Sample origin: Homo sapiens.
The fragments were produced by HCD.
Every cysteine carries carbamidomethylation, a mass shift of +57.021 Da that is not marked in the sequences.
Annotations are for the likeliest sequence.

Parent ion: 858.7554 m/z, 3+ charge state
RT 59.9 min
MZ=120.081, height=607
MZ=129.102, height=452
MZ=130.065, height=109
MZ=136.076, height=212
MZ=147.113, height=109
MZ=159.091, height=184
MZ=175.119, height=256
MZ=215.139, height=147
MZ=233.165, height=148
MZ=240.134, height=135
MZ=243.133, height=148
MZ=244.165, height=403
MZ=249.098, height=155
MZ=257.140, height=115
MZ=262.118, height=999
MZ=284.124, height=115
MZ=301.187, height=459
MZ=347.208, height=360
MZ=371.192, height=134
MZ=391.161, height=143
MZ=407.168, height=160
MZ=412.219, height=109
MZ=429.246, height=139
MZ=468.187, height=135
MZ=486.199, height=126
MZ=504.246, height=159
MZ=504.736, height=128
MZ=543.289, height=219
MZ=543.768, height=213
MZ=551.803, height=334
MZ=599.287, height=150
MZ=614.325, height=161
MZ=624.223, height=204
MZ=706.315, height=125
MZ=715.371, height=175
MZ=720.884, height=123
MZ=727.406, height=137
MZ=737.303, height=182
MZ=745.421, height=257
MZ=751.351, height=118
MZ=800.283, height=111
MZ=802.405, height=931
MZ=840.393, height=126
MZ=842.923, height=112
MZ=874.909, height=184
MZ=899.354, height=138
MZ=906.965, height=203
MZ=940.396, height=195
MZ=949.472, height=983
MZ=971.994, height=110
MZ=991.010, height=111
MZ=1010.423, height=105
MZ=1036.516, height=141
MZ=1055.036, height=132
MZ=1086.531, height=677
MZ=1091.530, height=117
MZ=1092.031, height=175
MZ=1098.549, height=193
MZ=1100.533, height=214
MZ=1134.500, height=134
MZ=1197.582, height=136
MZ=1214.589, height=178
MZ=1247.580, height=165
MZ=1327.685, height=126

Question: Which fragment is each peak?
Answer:
y1: 147.113
y2: 244.165
y3: 301.187
y4: 429.246
y5: 543.289
y6: 614.325
y7: 715.371
y8: 802.405
y9: 949.472
y10: 1086.531
y10++: 543.768
y11: 1214.589
y12: 1327.685
y13++: 720.884
y15++: 842.923
y16++: 906.965
y19++: 1100.533
b3: 262.118
b5: 504.246
b10: 1134.500
b11: 1247.580
y1-H2O: 129.102
y4-NH3: 412.219
y11-NH3++: 599.287
y19-H2O++: 1091.530
internal-IE-CO: 215.139
internal-IE: 243.133
immonium F: 120.081
y19-H2O++ iso1: 1092.031

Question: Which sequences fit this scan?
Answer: GGFIEEEKEDLLQHFSTANQGPK (secure, 99%)

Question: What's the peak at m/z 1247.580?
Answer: The ion observed at m/z 1247.580 is b11. It represents the first 11 residues (GGFIEEEKEDL), charge 1+.

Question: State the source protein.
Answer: RNA-binding protein 27 (RBM27, Q9P2N5), residues 981 to 1003.